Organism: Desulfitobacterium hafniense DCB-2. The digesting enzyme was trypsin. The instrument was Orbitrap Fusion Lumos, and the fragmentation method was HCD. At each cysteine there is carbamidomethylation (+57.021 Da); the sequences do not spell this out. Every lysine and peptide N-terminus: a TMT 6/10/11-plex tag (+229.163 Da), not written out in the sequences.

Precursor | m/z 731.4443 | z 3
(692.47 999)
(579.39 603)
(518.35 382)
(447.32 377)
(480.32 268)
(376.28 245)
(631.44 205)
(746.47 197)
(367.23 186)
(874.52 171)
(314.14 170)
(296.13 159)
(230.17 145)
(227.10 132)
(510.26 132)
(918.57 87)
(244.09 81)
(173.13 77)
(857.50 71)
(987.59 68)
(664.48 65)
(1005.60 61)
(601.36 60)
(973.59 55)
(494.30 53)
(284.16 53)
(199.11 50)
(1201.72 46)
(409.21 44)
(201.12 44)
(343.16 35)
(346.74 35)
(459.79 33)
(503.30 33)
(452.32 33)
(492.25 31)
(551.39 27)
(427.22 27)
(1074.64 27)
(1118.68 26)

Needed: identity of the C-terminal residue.
Lysine, written K.

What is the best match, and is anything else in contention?
#1 HIVIPESLTVQDLAAK (confident, 99%)

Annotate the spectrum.
173.13  SL-CO internal
199.11  PE-CO internal
201.12  SL internal
227.10  PE internal
230.17  intact tag
244.09  QD internal
296.13  PES-H2O internal
314.14  PES internal
343.16  VQD internal
346.74  b4^2
367.23  b1
376.28  y1
427.22  IPES internal
447.32  y2
452.32  a2
459.79  b6^2
480.32  b2
494.30  b7-H2O^2
503.30  b7^2
518.35  y3
551.39  a3
579.39  b3
601.36  b9-H2O^2
631.44  y4
664.48  a4
692.47  b4
746.47  y5
857.50  y6-NH3
874.52  y6
918.57  b6
973.59  y7
987.59  b7-H2O
1005.60  b7
1074.64  y8
1118.68  b8
1201.72  b9-H2O